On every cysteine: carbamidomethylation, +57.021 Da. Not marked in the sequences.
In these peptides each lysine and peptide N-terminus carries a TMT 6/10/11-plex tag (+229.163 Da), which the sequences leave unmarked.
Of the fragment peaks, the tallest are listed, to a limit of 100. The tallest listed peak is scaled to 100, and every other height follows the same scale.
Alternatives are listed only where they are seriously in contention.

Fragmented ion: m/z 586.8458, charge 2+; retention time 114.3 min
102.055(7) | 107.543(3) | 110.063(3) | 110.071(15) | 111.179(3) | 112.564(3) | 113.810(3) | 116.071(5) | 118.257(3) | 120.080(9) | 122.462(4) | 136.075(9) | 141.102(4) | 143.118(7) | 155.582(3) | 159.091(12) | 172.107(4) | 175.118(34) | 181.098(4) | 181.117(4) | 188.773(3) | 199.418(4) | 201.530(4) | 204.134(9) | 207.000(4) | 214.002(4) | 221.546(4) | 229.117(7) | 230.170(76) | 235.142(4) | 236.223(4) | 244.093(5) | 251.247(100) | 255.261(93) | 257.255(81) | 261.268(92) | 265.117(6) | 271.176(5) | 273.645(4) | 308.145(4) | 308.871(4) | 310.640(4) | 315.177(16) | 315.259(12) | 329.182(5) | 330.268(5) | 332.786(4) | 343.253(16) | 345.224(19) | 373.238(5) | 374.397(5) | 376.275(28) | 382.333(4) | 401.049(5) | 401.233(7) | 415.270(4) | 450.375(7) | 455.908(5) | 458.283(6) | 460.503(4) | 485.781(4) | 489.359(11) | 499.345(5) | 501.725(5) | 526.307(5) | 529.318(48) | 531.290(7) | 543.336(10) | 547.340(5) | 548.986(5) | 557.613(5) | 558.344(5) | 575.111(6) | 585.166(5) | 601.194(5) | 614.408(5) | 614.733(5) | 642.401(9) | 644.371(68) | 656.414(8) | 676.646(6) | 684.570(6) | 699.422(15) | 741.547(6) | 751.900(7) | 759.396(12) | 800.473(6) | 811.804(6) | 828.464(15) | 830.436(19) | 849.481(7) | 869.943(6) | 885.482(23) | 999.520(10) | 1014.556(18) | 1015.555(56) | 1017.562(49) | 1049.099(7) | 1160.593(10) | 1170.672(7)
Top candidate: LADIGEGIR (0.99)
PTMs: only the fixed ones
Theoretical neutral mass: 1171.6764 Da
Share of listed intensity explained: 30%
Source protein: Dihydrolipoamide acetyltransferase component of pyruvate dehydrogenase complex (MGAL_10B015372, A0A8B6H9P5)
Protein positions: 69-77
Protein's organism: Mytilus galloprovincialis
Order not fixed by the main ion series: none
Assigned peaks:
175.118  y1
345.224  y3
531.290  y5
644.371  y6
759.396  y7
830.436  y8
343.253  b1
529.318  b3
642.401  b4
699.422  b5
828.464  b6
885.482  b7
271.176  y2-17
315.259  a1
614.408  a4
800.473  a6
244.093  int. GEG
102.055  E immonium
230.170  intact tag

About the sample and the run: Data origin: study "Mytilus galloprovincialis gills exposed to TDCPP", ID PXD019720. Sampled organism(s): Mytilus galloprovincialis. Experimental condition: run type: fraction series; material: gills; mixed conditions: control, solvent control (acetone) and TDCPP 10 µg/L at 7 and 28 days; extract: high pH reversed-phase peptide fraction; fraction: fraction 4. Proteolytic enzyme: trypsin. Instrument | LTQ Orbitrap Elite.